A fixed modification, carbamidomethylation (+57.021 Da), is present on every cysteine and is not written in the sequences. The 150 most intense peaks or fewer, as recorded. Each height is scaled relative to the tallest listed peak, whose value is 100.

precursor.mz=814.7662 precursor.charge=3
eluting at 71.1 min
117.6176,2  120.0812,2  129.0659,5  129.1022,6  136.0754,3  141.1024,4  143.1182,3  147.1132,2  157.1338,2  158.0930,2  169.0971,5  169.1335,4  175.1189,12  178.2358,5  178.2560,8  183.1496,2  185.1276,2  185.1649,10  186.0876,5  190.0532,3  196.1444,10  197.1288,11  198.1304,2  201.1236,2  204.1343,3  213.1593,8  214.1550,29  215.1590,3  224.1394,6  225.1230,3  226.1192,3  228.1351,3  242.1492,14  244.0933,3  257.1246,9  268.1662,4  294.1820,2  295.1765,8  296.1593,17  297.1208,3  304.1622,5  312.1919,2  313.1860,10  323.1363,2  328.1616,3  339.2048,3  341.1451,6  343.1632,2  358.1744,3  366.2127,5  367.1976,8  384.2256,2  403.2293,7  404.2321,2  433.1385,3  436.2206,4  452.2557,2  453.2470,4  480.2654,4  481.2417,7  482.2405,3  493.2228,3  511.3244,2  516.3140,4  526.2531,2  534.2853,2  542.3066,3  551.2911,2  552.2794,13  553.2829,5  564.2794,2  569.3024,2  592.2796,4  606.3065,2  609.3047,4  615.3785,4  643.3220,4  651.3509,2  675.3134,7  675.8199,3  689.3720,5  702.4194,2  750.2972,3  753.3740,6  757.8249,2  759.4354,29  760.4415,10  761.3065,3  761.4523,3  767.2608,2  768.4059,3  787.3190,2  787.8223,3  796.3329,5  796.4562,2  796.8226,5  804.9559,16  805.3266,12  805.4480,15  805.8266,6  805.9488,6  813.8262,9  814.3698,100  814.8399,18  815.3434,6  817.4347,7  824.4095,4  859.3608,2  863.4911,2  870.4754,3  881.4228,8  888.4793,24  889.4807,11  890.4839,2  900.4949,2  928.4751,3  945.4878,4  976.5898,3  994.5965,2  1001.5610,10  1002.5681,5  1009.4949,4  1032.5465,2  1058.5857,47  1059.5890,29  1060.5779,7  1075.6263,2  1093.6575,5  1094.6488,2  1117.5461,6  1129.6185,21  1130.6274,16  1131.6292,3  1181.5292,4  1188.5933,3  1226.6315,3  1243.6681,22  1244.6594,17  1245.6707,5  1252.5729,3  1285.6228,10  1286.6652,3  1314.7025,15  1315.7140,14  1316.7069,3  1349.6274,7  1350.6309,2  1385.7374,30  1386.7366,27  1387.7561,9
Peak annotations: 120.08 F immonium, 158.09 y_1-NH3+, 175.12 y_1+, 185.16 a_2+, 213.16 b_2+, 493.22 y_4+, 542.31 y_5-CH4SO+, 606.31 y_5+, 643.32 y_13-CH4SO++, 675.31 y_13++, 675.82 y_13++ iso1, 689.37 y_6-CH4SO+, 753.37 y_6+, 817.43 y_8-CH4SO+, 824.41 y_7+, 881.42 y_8+, 945.49 y_9-CH4SO+, 976.59 b_9-H2O+, 994.60 b_9+, 1009.49 y_9+, 1093.66 b_10+, 1181.53 y_11+, 1252.57 y_12+, 1285.62 y_13-CH4SO+, 1349.63 y_13+, 1350.63 y_13+ iso1
Top candidate: LVIDNKPLTVPAGDQGAFIM(+15.99)GNR
Posterior probability: 90%
Could also be: none found
Modified residues: oxidation on M20; Error: +1.3 ppm; Bonds covered: 12 of 22; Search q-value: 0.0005; Measured neutral mass: 2441.277 Da; Order not shown by the fragments: L1-V2, I3-T9, G13-D14, M20-N22
Likely co-fragmented peptide: QIAANAGLEGSVIVER, charge 2, m/z 813.94; its peaks: 242.15 b_2+, 304.16 y_2+, 313.19 b_3+, 384.23 b_4+, 403.23 y_3+, 516.31 y_4+, 569.30 b_6+, 615.38 y_5+, 759.44 y_7+, 888.48 y_8+, 1001.56 y_9+, 1058.59 y_10+, 1129.62 y_11+, 1243.67 y_12+, 1314.70 y_13+, 1385.74 y_14+

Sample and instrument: The biological material was derived from Moorella thermoacetica ATCC 39073. Sample details: strain: ATCC 39073. Protease for the digest: trypsin. Acquisition details: instrument Orbitrap Fusion Lumos, fragmentation HCD.